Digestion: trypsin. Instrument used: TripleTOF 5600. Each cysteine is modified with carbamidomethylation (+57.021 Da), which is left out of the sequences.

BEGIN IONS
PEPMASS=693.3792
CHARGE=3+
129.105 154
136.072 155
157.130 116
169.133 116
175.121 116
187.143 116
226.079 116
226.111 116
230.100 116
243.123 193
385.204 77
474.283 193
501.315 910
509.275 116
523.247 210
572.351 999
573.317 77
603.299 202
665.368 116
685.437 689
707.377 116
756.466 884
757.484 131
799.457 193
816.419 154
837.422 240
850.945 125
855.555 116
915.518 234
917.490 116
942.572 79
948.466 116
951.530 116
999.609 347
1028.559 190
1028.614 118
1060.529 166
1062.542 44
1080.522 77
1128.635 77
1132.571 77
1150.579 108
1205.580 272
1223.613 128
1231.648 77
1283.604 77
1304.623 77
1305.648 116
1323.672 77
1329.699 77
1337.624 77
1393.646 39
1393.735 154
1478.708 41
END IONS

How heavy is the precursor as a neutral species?
A neutral mass of 2077.116 Da follows from (m/z − 1.00728) × 3.

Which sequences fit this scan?
DKPVYYALEGSVAIAGAVVR 0.99

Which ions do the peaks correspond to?
175.121 y1; 501.315 y5; 572.351 y6; 603.299 b11-H2O^2; 685.437 y7; 707.377 PVYYAL internal; 756.466 y8; 837.422 b7; 855.555 y9; 942.572 y10; 999.609 y11; 1128.635 y12; 1205.580 b11-H2O; 1223.613 b11; 1305.648 b12-NH3

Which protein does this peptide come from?
glycerol kinase (GK, K7GNE5), residues 339 to 358.

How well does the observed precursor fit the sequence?
We calculate m/z 693.3809, so the error is -2.4 ppm.